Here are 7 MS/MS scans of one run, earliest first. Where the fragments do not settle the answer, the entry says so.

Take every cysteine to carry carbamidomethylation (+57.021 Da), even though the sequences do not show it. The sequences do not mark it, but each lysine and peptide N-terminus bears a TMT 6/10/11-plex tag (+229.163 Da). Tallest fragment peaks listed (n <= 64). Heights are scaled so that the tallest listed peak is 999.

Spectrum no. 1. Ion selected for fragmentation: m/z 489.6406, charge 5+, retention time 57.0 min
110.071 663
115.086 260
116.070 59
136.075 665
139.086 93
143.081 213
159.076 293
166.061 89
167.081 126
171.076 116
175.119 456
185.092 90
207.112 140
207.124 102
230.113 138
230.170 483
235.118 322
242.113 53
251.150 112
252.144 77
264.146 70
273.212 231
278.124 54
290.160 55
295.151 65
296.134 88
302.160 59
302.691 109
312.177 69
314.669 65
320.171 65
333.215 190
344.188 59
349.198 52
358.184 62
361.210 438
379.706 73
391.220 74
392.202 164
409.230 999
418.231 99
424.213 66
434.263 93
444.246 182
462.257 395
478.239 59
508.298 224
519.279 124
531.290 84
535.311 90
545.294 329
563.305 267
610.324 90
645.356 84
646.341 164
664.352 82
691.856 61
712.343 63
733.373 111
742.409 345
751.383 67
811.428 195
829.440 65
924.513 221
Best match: MTTTSAAAYGTHLS[Phospho]PHVPHR
Match probability: 99%
Chemical formula: C100[13C]4H164N30[15N]O33PS; Organism: Homo sapiens; Precursor neutral mass: 2443.167 Da
Ions assigned:
409.23,y3
136.08,imm(Y)
110.07,imm(H)
230.17,intact tag
175.12,y1
361.21,b1
462.26,b2
742.41,y6
545.29,b3-H2O
235.12,int(PH)
159.08,int(SA)
563.31,b3
115.09,int(AA-CO)
508.30,y4
924.51,y8-H3PO4
143.08,int(AA)
811.43,y7-H3PO4
333.22,a1
444.25,b2-H2O
392.20,y3-NH3
646.34,b4-H2O
230.11,int(SAA)
251.15,int(HL)
733.37,b5-H2O
207.12,int(PH-CO)
434.26,a2
610.32,y11-H3PO4^2
535.31,a3
296.13,int(GTH)
645.36,y5
531.29,y9-H3PO4^2
664.35,b4
391.22,y3-H2O
312.18,y2
751.38,b5
314.67,y5-NH3^2
295.15,y2-NH3
691.86,y12-H3PO4^2
278.12,int(GTH-H2O)

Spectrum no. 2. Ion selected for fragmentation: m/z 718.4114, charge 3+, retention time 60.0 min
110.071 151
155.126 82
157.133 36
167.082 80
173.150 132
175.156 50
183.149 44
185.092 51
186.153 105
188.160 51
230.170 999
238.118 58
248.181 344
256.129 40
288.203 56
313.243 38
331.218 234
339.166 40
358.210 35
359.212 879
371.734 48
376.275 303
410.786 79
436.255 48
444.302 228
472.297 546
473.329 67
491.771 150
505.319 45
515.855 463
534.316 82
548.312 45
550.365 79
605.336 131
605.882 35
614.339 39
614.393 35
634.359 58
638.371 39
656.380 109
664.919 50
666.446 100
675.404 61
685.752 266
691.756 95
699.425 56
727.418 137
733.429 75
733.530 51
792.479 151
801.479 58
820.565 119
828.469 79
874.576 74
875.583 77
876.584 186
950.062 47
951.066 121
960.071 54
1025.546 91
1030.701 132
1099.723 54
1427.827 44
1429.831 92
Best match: EIPSATQS[Phospho]PISKK
Match probability: 99%
Chemical formula: C84[13C]12H165N19[15N]3O30P; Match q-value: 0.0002; Organism: Homo sapiens; Precursor neutral mass: 2152.212 Da
Ions assigned:
230.17,intact tag
359.21,b1
472.30,b2
515.86,y5^2
376.28,y1
685.75,parent-H3PO4^3
331.22,a1
444.30,a2
792.48,y11-H3PO4^2
727.42,b5
1030.70,y5
820.57,y3
656.38,b4
1025.55,b8-H3PO4
167.08,int(PS-H2O)
550.37,y6-H3PO4^2
828.47,b6
410.79,y3^2
238.12,int(PSA-H2O)
699.43,a5
1099.72,y6-H3PO4
185.09,int(PS)
733.53,y2
664.92,y8-H3PO4^2
256.13,int(PSA)
638.37,b4-H2O
614.39,y7-H3PO4^2

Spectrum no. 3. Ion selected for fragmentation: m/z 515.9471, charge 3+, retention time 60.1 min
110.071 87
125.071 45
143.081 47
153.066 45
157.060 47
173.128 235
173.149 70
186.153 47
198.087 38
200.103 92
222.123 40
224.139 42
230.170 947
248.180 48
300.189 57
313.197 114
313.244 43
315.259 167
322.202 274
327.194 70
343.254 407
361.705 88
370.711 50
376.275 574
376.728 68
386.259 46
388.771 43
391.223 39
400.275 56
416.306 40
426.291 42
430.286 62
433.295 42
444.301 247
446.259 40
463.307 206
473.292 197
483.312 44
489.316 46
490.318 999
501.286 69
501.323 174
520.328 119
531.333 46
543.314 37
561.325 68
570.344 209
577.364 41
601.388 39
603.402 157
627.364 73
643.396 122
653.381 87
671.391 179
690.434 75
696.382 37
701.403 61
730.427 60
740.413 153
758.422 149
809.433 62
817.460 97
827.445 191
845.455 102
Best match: LTGS[Phospho]TSSLNK
Match probability: 70%
Other possibilities: LTGST[Phospho]SSLNK (15%); LTGSTS[Phospho]SLNK (10%)
Organism: Homo sapiens; Precursor neutral mass: 1544.819 Da
Ions assigned for the leading candidate:
490.32,y2
230.17,intact tag
376.28,y1
343.25,b1
444.30,b2
570.34,b4-H3PO4
473.29,y2-NH3
671.39,b5-H3PO4
501.32,b3
315.26,a1
603.40,y3
758.42,b6-H3PO4
845.46,b7-H3PO4
690.43,y4
483.31,b3-H2O
426.29,b2-H2O
416.31,a2

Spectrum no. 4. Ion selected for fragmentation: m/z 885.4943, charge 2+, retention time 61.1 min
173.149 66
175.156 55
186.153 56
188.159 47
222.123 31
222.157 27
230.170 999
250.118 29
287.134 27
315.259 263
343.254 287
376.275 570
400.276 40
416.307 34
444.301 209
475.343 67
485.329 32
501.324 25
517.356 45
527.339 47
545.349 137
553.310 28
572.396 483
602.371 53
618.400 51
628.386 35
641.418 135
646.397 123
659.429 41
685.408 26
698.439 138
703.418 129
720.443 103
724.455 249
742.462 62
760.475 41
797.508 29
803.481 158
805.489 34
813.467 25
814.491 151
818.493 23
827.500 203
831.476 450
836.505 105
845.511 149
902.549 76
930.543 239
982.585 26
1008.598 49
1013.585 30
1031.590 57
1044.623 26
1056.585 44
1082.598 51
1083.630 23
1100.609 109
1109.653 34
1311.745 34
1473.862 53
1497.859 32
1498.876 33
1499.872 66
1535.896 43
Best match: LTTTGQVTS[Phospho]PVK
Match probability: 95%
Chemical formula: C69[13C]8H135N16[15N]2O26P; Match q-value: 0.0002; Organism: Homo sapiens; Precursor neutral mass: 1768.974 Da
Ions assigned:
230.17,intact tag
376.28,y1
572.40,y3
831.48,b6
343.25,b1
315.26,a1
930.54,b7
444.30,b2
803.48,a6
545.35,b3
641.42,y4-H3PO4
703.42,b5
646.40,b4
1100.61,b9-H3PO4
836.51,parent-H3PO4^2
902.55,a7
475.34,y2
742.46,y5-H3PO4
1031.59,b8
618.40,a4
527.34,b3-H2O
517.36,a3
628.39,b4-H2O
416.31,a2
1013.59,b8-H2O
287.13,int(TGQ)
685.41,b5-H2O
813.47,b6-H2O

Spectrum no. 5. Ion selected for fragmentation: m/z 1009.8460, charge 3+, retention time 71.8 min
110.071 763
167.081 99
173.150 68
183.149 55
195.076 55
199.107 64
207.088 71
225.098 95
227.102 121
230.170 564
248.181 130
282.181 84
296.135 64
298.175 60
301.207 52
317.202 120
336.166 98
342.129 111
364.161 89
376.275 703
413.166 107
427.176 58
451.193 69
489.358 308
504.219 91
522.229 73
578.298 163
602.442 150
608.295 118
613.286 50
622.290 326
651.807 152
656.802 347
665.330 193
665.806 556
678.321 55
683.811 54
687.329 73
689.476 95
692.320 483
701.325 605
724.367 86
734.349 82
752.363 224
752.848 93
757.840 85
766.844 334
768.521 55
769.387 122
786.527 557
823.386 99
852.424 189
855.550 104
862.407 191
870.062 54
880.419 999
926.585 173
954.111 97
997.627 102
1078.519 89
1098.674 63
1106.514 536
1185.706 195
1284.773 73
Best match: SSSSSSQPEHSAMLVSTAAS[Phospho]PSLIK
Match probability: 99%
Chemical formula: C119[13C]8H214N31[15N]2O47PS; Organism: Homo sapiens; Precursor neutral mass: 3026.516 Da
Ions assigned:
880.42,b7
110.07,imm(H)
376.28,y1
701.33,b12^2
230.17,intact tag
786.53,y5
665.81,b11^2
1106.51,b9
692.32,b12-H2O^2
656.80,b11-H2O^2
766.84,b13^2
622.29,b10^2
489.36,y2
752.36,b6
1185.71,y10-H3PO4
665.33,b5
862.41,b7-H2O
852.42,a7
926.59,y7-H3PO4
578.30,b4
602.44,y3
227.10,int(PE)
317.20,b1
855.55,y6-H3PO4
997.63,y8-H3PO4
823.39,b14^2
689.48,y4
225.10,int(HS)
1078.52,a9
364.16,int(PEH)
724.37,a6
757.84,b13-H2O^2
734.35,b6-H2O
522.23,int(PEHSA)
1284.77,y11-H3PO4
207.09,int(HS-H2O)
451.19,int(PEHS)
296.14,int(HSA)
199.11,int(PE-CO)
1098.67,y9-H3PO4
298.18,int(PSL)
427.18,int(HSAM)
768.52,y5-H2O
613.29,b10-H2O^2

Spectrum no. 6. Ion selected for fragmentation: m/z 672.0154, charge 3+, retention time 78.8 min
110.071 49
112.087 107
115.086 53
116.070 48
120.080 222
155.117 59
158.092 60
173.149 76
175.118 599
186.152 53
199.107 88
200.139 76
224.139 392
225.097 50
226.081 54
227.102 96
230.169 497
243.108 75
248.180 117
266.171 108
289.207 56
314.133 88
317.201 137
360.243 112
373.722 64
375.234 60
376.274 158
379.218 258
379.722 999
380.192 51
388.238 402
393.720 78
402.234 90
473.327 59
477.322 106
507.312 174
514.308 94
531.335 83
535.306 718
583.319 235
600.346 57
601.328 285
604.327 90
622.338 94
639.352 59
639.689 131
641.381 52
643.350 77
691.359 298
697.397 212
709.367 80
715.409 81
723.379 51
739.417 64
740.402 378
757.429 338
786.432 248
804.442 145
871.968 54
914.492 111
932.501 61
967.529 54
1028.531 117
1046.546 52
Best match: SAFSS[Phospho]LQNIPESLRR
Match probability: 95%
Chemical formula: C81[13C]4H142N24[15N]O29P; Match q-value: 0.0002; Organism: Homo sapiens; Precursor neutral mass: 2013.024 Da
Ions assigned:
535.31,b3
175.12,y1
230.17,intact tag
388.24,b2
740.40,y6-NH3
757.43,y6
691.36,b5-H3PO4
379.22,y6^2
583.32,int(PESLR)
120.08,imm(F)
507.31,a3
804.44,b6-H3PO4
317.20,b1
639.69,parent-H3PO4^3 13C
360.24,a2
266.17,y4^2
112.09,imm(R-NH3)
227.10,int(PE)
622.34,b4
514.31,y4-NH3
604.33,b4-H2O
314.13,int(PES)
199.11,int(PE-CO)
531.34,y4
643.35,y5-NH3
243.11,int(QN)
739.42,y6-H2O
932.50,b7-H3PO4
158.09,y1-NH3
639.35,parent-H3PO4^3
289.21,a1
967.53,y8-NH3
1046.55,b8-H3PO4

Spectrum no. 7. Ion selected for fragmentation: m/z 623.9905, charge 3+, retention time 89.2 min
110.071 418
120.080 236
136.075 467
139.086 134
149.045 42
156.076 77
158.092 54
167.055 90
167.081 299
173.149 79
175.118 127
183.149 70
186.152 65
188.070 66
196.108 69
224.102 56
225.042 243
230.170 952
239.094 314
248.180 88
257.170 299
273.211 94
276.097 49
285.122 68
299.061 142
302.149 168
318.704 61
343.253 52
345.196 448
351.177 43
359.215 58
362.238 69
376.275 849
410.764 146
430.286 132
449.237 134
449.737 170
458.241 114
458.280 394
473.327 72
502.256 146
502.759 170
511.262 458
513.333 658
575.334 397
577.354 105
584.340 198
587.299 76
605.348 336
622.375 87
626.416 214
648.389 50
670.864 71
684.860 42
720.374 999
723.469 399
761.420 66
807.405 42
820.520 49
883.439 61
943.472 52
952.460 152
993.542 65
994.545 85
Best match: DLFDYS[Phospho]PPLHK
Match probability: 99%
Chemical formula: C79[13C]8H131N16[15N]2O25P; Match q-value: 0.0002; Organism: Homo sapiens; Precursor neutral mass: 1868.950 Da
Ions assigned:
720.37,b4
230.17,intact tag
376.28,y1
513.33,y2
136.08,imm(Y)
345.20,b1
110.07,imm(H)
723.47,y4
458.28,b2
605.35,b3
257.17,y2^2
120.08,imm(F)
626.42,y3
952.46,b6-H3PO4
410.76,y5^2
430.29,a2
577.35,a3
362.24,y4^2
883.44,b5
820.52,y5

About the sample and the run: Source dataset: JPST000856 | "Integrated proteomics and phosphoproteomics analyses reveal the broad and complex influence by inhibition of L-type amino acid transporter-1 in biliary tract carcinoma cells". The analysed material came from Homo sapiens. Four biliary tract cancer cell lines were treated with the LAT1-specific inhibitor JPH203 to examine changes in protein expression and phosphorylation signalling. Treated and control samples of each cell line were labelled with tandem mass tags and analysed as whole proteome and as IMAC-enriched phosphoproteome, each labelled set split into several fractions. Experimental condition: strain: HuCCT1; material: biliary tract cancer cells; extract: IMAC phosphopeptide enrichment. Protease for the digest: trypsin. Data acquired on Q Exactive.